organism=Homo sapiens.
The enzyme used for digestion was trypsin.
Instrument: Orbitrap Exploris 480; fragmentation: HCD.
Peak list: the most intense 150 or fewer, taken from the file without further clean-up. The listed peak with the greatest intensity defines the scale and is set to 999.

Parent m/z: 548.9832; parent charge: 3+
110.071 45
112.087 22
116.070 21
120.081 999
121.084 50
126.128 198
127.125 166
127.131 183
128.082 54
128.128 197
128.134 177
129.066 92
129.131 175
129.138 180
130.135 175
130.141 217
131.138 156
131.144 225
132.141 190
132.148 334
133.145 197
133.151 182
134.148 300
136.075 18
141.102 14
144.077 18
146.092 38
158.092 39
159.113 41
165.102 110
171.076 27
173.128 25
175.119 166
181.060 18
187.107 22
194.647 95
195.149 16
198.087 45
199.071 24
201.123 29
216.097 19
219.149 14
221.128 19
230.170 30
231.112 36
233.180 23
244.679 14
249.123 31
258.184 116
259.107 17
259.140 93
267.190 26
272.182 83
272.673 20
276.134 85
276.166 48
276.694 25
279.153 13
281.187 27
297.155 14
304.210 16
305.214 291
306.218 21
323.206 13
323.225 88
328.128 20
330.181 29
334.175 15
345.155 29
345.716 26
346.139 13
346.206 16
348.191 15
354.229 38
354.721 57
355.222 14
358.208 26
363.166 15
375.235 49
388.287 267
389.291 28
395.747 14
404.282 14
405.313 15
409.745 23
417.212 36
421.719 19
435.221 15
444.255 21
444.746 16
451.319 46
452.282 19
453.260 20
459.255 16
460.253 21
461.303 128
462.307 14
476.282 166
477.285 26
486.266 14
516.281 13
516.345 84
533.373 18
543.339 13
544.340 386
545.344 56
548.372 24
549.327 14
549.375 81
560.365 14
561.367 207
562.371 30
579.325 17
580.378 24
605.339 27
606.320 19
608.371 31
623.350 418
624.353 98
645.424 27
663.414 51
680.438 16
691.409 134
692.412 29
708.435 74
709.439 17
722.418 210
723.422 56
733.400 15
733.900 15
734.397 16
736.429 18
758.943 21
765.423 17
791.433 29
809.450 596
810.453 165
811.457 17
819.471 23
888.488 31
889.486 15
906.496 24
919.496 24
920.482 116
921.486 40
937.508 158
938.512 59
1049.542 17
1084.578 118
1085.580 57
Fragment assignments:
imm(R-NH3) 112.087
imm(F) 120.081
imm(F) M+1 121.084
reporter 126.128
reporter 127.125
reporter 127.131
reporter 128.128
reporter 128.134
reporter 129.131
reporter 129.138
reporter 130.135
reporter 130.141
reporter 131.138
reporter 131.144
reporter 132.141
reporter 132.148
reporter 133.145
reporter 133.151
reporter 134.148
y1-NH3 158.092
SV-CO internal 159.113
TV-CO internal 173.128
y1 175.119
SV internal 187.107
QS-H2O internal 198.087
TV internal 201.123
QS internal 216.097
FT-CO internal 221.128
FT-H2O internal 231.112
FT internal 249.123
y2-NH3 259.140
b2-H2O^2+ 272.182
b2-NH3^2+ 272.673
FQ internal 276.134
y2 276.166
b2^2+ 281.187
intact tag 305.214
intact tag M+1 306.218
VFT-H2O internal 330.181
SVF internal 334.175
FQS-H2O internal 345.155
b3-H2O^2+ 345.716
b3-NH3^2+ 346.206
VFT internal 348.191
b3^2+ 354.721
b3^2+ M+1 355.222
y3-NH3 358.208
FQS internal 363.166
y3 375.235
b4-H2O^2+ 409.745
SVFT internal 435.221
b5-H2O^2+ 453.260
y4-NH3 459.255
y8-H2O^2+ 460.253
y4 476.282
y4 M+1 477.285
a2 533.373
b2-NH3 544.340
b2-NH3 M+1 545.344
b2 561.367
b2 M+1 562.371
K[TMTpro]F internal 580.378
y5-H2O 605.339
y5-NH3 606.320
y5 623.350
y5 M+1 624.353
a3 680.438
b3-NH3 691.409
b3-NH3 M+1 692.412
b3 708.435
b3 M+1 709.439
y6 722.418
y6 M+1 723.422
y10^2+ 758.943
y7-H2O 791.433
y7 809.450
y7 M+1 810.453
y7 M+2 811.457
b4-NH3 819.471
b5-NH3 906.496
y8-H2O 919.496
y8-NH3 920.482
y8-NH3 M+1 921.486
y8 937.508
y8 M+1 938.512
y9 1084.578
y9 M+1 1085.580
ID: QK[TMTpro]FQSVFTVTR
Confidence: 0.99
PTMs: a TMTpro tag on K2 | Chemical formula: C69[13C]7H122N18[15N]2O20 | Error: -2.6 ppm | Matched intensity: 81% | Neutral mass: 1643.928 Da | Residues the ladder does not order: none